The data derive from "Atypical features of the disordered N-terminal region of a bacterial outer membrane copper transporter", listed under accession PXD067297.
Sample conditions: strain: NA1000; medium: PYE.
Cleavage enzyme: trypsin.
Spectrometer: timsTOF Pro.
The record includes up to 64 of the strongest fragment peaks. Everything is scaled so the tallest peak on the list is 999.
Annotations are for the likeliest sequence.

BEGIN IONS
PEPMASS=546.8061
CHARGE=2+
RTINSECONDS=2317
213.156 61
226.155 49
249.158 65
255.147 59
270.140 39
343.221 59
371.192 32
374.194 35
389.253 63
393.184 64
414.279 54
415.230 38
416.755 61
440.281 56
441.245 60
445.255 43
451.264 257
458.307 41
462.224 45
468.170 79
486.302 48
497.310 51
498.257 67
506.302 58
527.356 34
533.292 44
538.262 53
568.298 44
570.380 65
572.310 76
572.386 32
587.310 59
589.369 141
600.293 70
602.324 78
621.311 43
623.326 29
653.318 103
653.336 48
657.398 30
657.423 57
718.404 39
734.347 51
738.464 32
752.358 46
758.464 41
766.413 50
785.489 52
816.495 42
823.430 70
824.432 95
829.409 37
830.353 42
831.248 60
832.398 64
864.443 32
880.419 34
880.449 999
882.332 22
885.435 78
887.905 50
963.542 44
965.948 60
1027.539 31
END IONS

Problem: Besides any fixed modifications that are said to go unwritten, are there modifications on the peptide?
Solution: Negative.

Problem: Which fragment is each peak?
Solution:
m/z 880.449: y8
m/z 451.264: y3
m/z 653.318: y5
m/z 823.430: y7
m/z 213.156: b2
m/z 440.281: b5
m/z 766.413: y6

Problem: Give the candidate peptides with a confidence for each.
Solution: LVGGLSDYLR [confident]

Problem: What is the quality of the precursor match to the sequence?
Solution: The computed m/z is 546.8060; the error is therefore +0.1 ppm.

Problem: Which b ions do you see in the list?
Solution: b2 and b5.